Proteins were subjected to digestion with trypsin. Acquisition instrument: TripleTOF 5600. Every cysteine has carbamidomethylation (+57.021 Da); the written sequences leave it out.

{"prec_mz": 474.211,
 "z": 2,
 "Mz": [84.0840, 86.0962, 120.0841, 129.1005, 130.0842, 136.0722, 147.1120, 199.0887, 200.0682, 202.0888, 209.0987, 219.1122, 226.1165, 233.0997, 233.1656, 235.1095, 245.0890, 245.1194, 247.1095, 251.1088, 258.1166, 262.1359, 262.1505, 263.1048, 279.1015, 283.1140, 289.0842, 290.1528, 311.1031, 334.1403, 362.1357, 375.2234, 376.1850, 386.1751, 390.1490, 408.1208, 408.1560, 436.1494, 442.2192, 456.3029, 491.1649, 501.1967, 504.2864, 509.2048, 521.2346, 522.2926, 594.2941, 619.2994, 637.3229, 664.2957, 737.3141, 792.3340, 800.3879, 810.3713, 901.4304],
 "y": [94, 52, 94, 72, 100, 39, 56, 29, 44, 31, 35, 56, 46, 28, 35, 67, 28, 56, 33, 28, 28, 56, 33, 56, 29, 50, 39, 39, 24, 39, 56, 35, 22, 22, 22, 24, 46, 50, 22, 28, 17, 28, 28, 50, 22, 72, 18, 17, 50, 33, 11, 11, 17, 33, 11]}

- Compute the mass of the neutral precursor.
  The neutral mass is 946.407 Da, from (m/z − 1.00728) × 2.

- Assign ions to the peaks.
  y1-NH3+ (130.0842); y1-H2O+ (129.1005); y4+ (522.2926); y1+ (147.1120); y2+ (262.1359); b3-CH4SO+ (362.1357); imm(L/I) (86.0962); a2+ (283.1140); b4-CH4SO+ (509.2048); y5+ (637.3229); y3+ (375.2234); b2-CH4SO+ (247.1095); y4-H2O+ (504.2864); b3-H2O+ (408.1208); b2+ (311.1031); int. DFL (376.1850); y6+ (800.3879); y5-H2O+ (619.2994); b6-CH4SO+ (737.3141)

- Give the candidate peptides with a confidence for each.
  * M(+15.99)YDFLDK (99%)

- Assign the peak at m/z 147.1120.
  m/z 147.1120 = y1+; the last residue (K), charge 1+.

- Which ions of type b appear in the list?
  b2.

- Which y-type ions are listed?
  y1, y2, y3, y4, y5 and y6.

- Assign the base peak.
  The signal at m/z 130.0842 corresponds to y1-NH3+, namely the last residue (K), charge 1+ after loss of ammonia.